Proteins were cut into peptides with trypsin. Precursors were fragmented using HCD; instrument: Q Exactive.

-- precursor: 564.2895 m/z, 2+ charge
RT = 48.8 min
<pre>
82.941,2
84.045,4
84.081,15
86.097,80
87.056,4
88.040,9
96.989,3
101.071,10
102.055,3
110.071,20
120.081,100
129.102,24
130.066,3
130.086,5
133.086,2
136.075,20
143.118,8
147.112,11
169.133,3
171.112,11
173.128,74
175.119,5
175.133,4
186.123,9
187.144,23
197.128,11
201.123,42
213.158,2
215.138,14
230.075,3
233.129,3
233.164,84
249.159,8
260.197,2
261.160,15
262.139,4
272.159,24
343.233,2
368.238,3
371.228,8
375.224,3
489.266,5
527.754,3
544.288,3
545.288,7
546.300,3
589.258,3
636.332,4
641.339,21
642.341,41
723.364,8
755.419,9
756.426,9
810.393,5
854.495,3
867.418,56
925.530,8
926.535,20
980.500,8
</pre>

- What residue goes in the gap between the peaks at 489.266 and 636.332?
  Difference 147.066, in line with phenylalanine (F) (residue mass 147.068).

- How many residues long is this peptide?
  Number of residues: 10.

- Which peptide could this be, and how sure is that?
  FLGSSFNIDK - high

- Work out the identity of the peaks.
  m/z 147.112: y(1)
m/z 262.139: y(2)
m/z 375.224: y(3)
m/z 489.266: y(4)
m/z 636.332: y(5)
m/z 723.364: y(6)
m/z 810.393: y(7)
m/z 867.418: y(8)
m/z 980.500: y(9)
m/z 261.160: b(2)
m/z 129.102: y(1)-H2O
m/z 130.086: y(1)-NH3
m/z 233.164: a(2)
m/z 143.118: int(LG-CO)
m/z 171.112: int(LG)
m/z 84.081: Imm-K-NH3
m/z 86.097: Imm-L/I
m/z 87.056: Imm-N
m/z 88.040: Imm-D
m/z 120.081: Imm-F

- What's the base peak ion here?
  Peak m/z 120.081 -> Imm-F: the immonium ion of phenylalanine.